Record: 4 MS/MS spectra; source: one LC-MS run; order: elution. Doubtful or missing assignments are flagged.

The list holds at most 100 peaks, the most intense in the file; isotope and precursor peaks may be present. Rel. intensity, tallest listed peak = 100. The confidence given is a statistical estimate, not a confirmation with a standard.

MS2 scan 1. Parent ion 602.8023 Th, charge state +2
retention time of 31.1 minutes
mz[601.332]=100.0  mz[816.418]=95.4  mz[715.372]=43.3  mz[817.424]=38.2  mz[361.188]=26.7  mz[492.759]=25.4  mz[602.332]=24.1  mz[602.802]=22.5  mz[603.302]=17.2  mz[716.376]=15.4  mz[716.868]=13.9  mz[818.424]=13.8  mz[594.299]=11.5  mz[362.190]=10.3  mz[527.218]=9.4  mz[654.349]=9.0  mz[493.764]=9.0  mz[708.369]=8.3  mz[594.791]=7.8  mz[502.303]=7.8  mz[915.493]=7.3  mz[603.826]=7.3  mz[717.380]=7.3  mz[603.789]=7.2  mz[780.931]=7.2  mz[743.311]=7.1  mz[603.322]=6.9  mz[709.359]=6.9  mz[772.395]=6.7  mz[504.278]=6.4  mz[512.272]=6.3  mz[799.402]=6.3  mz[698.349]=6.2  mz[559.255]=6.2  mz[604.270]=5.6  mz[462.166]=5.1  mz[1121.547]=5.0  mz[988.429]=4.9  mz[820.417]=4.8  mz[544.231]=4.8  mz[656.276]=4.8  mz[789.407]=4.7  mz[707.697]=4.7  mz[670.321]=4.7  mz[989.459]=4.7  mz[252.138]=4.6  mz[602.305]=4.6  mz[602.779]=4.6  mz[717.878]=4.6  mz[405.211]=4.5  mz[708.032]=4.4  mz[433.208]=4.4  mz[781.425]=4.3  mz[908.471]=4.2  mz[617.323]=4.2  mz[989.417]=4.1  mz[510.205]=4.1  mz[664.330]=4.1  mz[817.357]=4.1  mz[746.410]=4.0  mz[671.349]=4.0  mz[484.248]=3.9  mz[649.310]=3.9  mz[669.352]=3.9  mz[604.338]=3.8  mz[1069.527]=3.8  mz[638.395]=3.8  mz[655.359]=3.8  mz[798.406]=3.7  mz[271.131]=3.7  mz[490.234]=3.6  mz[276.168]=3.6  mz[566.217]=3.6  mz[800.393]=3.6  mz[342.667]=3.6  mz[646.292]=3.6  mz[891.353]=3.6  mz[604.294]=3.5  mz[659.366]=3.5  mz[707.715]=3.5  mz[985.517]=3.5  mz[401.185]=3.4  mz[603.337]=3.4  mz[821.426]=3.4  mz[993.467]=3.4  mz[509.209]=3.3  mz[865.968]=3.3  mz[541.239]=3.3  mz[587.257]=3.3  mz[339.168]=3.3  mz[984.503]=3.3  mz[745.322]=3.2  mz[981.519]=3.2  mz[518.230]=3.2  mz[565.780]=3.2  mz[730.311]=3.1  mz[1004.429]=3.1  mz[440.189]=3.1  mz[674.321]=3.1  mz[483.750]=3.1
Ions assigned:
| m/z | ion |
|---|---|
| 276.17 | y2 |
| 405.21 | y3 |
| 504.28 | y4 |
| 715.37 | y6 |
| 816.42 | y7 |
| 915.49 | y8 |
| 984.50 | y9 |
| 492.76 | y9 2+ |
| 490.23 | b5 |
| 800.39 | b8 |
| 698.35 | y6-NH3 |
| 798.41 | y7-H2O |
| 799.40 | y7-NH3 |
| 483.75 | y9-H2O 2+ |
| 484.25 | y9-NH3 2+ |
| 565.78 | y10-NH3 2+ |
| 587.26 | b6-NH3 |
| 772.40 | a8 |
| 594.30 | precursor-NH3 2+ |
| 602.80 | precursor 2+ |
| 433.21 | int(YS[-18.0106]VT) |
| 603.30 | precursor 2+ M+1 |
| 716.38 | y6 M+1 |
| 717.38 | y6 M+2 |
| 817.42 | y7 M+1 |
| 818.42 | y7 M+2 |
Top candidate: GYS[-18.0106]VTNPVETR
Match confidence: 0.90

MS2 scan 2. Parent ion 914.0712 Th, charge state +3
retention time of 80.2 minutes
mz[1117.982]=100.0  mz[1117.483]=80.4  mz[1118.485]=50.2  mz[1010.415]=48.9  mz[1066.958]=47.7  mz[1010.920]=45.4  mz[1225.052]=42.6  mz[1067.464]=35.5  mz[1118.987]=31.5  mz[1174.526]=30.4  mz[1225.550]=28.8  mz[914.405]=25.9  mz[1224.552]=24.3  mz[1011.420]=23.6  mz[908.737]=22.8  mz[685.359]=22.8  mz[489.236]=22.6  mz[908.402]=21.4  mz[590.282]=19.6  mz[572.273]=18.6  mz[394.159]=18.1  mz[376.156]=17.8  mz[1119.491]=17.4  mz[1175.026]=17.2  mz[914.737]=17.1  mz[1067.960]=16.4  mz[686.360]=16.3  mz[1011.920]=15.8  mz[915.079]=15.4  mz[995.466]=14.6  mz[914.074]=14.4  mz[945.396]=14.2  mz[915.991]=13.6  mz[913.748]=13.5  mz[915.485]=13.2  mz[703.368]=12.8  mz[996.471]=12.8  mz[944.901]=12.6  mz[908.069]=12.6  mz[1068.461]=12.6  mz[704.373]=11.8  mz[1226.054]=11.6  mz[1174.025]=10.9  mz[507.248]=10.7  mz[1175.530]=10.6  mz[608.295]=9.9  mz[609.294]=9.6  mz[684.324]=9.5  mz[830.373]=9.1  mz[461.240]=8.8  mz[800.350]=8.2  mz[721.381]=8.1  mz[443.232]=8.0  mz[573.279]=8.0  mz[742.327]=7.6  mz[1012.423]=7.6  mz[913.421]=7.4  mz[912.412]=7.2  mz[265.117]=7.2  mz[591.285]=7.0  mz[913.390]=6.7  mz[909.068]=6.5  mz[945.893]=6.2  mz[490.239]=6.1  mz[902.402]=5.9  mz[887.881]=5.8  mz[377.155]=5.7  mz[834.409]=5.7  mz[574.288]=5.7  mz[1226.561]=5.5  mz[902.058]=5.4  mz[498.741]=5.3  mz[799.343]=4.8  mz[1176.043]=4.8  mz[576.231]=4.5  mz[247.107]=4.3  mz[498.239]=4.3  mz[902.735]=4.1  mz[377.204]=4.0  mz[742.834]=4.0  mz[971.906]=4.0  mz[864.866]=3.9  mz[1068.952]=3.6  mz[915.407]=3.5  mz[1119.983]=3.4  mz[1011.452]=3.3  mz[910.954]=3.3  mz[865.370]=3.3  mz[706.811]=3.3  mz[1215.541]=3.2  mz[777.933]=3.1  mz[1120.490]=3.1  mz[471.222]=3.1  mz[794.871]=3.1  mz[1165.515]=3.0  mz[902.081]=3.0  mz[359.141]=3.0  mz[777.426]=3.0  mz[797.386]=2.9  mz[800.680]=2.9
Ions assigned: none made
Top candidate: no peptide assigned

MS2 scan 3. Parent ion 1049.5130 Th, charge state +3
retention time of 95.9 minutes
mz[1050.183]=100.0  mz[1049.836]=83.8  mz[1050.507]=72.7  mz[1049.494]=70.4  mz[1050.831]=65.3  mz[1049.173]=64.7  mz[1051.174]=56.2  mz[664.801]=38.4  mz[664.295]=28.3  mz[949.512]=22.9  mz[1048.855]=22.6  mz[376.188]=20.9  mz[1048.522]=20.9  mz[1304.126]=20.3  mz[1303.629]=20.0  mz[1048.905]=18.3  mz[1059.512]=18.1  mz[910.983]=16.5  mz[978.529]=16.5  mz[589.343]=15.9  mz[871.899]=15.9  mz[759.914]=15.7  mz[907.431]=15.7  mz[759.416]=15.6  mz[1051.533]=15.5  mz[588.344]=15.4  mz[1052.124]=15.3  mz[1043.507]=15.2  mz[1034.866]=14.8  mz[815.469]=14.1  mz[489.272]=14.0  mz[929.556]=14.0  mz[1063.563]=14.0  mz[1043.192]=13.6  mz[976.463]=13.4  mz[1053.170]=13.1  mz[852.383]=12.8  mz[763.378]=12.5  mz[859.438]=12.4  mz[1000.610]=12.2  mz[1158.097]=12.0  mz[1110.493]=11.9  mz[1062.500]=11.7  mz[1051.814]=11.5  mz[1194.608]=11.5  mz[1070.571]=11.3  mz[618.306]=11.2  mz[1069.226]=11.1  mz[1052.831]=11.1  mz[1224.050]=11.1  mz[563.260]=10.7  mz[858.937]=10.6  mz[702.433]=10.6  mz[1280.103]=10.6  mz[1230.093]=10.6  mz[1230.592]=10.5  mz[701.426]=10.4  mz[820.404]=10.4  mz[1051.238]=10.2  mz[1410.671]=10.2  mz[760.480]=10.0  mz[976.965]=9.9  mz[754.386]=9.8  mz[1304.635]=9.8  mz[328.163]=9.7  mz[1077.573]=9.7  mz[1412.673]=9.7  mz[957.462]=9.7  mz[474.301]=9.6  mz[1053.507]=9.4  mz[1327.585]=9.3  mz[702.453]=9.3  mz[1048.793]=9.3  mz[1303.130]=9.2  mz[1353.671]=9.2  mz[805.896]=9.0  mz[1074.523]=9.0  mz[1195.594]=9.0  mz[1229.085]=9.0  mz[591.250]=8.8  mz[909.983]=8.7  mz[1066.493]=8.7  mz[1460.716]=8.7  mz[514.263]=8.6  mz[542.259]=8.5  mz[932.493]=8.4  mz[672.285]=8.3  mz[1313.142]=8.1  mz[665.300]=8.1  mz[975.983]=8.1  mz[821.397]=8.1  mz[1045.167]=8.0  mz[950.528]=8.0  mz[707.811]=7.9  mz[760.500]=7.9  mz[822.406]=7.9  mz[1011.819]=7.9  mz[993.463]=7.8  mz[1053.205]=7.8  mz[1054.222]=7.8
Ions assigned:
| m/z | ion |
|---|---|
| 563.26 | y4 |
| 763.38 | y6 |
| 820.40 | y7 |
| 907.43 | y8 |
| 1327.59 | y11 |
| 664.30 | y11 2+ |
| 707.81 | y12 2+ |
| 976.46 | y17 2+ |
| 376.19 | b3 |
| 489.27 | b4 |
| 1048.86 | precursor 3+ |
| 664.80 | y11 2+ M+1 |
| 665.30 | y11 2+ M+2 |
| 976.97 | y17 2+ M+1 |
Top candidate: VFELILN[+0.9840]YAEPILVDSPC[+57.0215]YSGSLDC[+57.0215]LR at M+2
Match confidence: 0.75
Next best: VFELILNYAEPILVDSPC[+57.0215]YSGSLDC[+57.0215]LR at M+3 (prob. 0.15)
The 1 Da shift has two readings: isotope or deamidation.

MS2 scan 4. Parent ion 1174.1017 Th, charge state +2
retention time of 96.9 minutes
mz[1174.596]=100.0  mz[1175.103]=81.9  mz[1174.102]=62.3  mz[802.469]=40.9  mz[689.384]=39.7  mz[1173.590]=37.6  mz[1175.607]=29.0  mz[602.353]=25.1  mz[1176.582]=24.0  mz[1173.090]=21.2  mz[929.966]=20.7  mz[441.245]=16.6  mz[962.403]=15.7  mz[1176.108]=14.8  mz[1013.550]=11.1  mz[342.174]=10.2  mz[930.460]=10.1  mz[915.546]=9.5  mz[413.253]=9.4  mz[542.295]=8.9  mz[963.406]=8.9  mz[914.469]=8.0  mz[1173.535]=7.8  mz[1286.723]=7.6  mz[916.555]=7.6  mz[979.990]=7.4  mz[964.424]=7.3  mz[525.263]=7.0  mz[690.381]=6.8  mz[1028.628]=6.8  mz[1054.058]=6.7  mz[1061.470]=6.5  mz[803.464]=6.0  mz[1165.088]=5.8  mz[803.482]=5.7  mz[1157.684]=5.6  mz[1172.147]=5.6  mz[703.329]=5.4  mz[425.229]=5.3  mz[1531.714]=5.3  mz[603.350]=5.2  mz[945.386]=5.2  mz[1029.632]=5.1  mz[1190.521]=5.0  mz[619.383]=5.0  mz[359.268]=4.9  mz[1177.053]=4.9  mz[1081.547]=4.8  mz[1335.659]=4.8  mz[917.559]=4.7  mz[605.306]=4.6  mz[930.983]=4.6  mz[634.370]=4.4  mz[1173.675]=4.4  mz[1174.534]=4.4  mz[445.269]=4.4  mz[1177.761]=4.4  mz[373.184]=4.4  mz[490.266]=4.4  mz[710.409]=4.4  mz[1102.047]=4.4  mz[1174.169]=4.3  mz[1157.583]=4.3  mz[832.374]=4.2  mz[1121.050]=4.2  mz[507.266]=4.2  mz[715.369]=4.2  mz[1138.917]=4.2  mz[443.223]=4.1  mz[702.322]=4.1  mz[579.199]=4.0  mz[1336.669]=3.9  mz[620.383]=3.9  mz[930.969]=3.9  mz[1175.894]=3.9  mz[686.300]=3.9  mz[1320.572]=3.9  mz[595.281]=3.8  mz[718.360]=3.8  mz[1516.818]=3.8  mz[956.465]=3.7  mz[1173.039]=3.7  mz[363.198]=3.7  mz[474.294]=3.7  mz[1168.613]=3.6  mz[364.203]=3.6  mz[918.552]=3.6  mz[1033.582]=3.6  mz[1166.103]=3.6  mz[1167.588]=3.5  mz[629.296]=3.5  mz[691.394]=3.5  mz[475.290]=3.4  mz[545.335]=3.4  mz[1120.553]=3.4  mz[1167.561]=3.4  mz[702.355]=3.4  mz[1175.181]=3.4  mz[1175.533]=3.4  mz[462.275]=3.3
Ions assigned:
| m/z | ion |
|---|---|
| 359.27 | y3 |
| 474.29 | y4 |
| 545.34 | y5 |
| 602.35 | y6 |
| 689.38 | y7 |
| 802.47 | y8 |
| 915.55 | y9 |
| 1028.63 | y10 |
| 1157.68 | y11 |
| 1286.72 | y12 |
| 1516.82 | y14 |
| 342.17 | b4 |
| 441.25 | b5 |
| 542.30 | b6 |
| 702.32 | b7 |
| 962.40 | b9 |
| 1061.47 | b10 |
| 1190.52 | b11 |
| 525.26 | b6-NH3 |
| 945.39 | b9-NH3 |
| 413.25 | a5 |
| 1165.09 | precursor-H2O 2+ |
| 1174.10 | precursor 2+ |
| 690.38 | y7 M+1 |
| 916.56 | y9 M+1 |
| 917.56 | y9 M+2 |
| 963.41 | b9 M+1 |
| 1029.63 | y10 M+1 |
| 1174.60 | precursor 2+ M+1 |
| 1175.10 | precursor 2+ M+2 |
| 1175.61 | precursor 2+ M+3 |
Top candidate: AGNVVTC[+57.0215]EMVEELILSGADIVK
Match confidence: 0.99

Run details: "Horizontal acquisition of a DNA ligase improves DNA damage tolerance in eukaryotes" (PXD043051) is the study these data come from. Material from Adineta vaga was analysed. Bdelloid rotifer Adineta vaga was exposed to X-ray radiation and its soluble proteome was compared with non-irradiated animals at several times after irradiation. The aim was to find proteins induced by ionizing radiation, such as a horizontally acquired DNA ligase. Experimental condition: material: whole animal soluble protein extract. The peptides come from proteins digested with trypsin. The mass spectrometer was timsTOF Pro.